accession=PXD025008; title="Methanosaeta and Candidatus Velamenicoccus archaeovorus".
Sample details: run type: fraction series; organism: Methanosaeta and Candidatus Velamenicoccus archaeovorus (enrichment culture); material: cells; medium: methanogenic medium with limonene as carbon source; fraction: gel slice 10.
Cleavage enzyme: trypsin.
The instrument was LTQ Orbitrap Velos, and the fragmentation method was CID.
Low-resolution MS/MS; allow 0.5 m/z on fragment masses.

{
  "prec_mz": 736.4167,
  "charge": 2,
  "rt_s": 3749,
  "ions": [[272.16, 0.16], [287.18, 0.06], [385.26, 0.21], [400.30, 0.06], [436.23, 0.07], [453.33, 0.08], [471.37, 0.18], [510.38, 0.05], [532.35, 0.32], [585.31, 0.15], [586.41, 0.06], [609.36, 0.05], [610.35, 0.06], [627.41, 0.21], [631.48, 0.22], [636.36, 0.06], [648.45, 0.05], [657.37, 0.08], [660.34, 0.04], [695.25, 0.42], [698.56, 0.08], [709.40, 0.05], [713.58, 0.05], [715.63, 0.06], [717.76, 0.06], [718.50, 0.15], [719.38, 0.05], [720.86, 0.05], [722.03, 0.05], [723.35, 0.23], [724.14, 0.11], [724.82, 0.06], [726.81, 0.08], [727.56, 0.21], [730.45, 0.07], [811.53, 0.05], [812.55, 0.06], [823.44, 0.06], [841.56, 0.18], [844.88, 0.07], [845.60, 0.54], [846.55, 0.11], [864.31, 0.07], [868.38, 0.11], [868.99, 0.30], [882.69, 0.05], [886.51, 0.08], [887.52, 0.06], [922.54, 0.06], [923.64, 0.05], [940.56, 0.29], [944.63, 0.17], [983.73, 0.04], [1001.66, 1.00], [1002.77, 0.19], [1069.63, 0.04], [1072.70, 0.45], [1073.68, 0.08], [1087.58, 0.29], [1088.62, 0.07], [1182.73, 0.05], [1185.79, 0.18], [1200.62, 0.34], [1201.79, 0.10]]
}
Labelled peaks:
y2 +PR 272.16
y3 +L 385.26
y4 +F 532.35
y5 +V 631.48
y6 +V 730.45
y7 +D 845.60
y8 +V 944.63
y9 +G 1001.66
y10 +A 1072.70
y11 +L 1185.79
y12^2 +Q 657.37
b3 +TGQ 287.18
b4 +L 400.30
b5 +A 471.37
b7 +GV 627.41
b9 +DV 841.56
b10 +V 940.56
b11 +F 1087.58
b12 +L 1200.62
y6-17 713.58
y9-18 983.73
b5-18 453.33
b6-18 510.38
b7-18 609.36
b7-17 610.35
b9-18 823.44
b10-18 922.54
b11-18 1069.63
b12-18 1182.73
precursor-18^2 727.56
y7 M+1 846.55
y9 M+1 1002.77
y10 M+1 1073.68
b11 M+1 1088.62
b12 M+1 1201.79
Match: TGQLAGVDVVFLPR, probability 0.99
Theoretical neutral mass: 1470.8195 Da; Mass error: -0.4 ppm; Share of listed intensity explained: 69%; Residues the ladder does not order: T1-G2, P13-R14